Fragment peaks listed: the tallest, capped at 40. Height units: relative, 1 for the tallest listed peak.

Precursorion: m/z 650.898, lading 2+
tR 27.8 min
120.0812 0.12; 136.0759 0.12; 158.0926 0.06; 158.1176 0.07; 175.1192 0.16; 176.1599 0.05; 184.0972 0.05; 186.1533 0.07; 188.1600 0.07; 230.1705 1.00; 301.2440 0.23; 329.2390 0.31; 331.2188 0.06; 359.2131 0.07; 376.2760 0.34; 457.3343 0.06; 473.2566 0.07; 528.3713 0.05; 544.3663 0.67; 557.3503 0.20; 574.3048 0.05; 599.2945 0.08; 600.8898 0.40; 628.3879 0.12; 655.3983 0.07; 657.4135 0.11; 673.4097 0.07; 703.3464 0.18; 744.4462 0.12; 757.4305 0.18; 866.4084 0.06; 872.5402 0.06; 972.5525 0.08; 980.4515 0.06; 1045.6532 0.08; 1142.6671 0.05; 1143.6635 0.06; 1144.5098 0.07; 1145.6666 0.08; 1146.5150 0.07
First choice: [TMT6plex]-VK[Succinyl]AEPAK[TMT6plex]
ID confidence: probable
PTMs: a TMT 6/10/11-plex tag on the N-terminus, succinylation on K2 and a TMT 6/10/11-plex tag on K7 | Elemental formula: C53[13C]8H103N11[15N]2O17 | Intensity explained: 57% | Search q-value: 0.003 | Protein: Phosphoglycerate kinase 1 (Pgk1, P09411) | Position in protein: 140-146
Peak labels: 376.2760 -> y1 | 544.3663 -> y3 | 673.4097 -> y4 | 744.4462 -> y5 | 972.5525 -> y6 | 329.2390 -> b1 | 557.3503 -> b2 | 628.3879 -> b3 | 757.4305 -> b4 | 655.3983 -> y4-H2O | 301.2440 -> a1 | 230.1705 -> whole tag

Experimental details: The sample was obtained from Mus musculus. Sample conditions: strain: C57BL/6 background; material: tibialis anterior muscle; health: mixed: healthy and Duchenne muscular dystrophy models; time: 16 weeks of age; multiplexed genotypes: wild type, mdx, mdx52 (3 mice each); fraction: IEF fraction 54. Digested with trypsin. The spectra come from Q Exactive, and fragmentation was by HCD.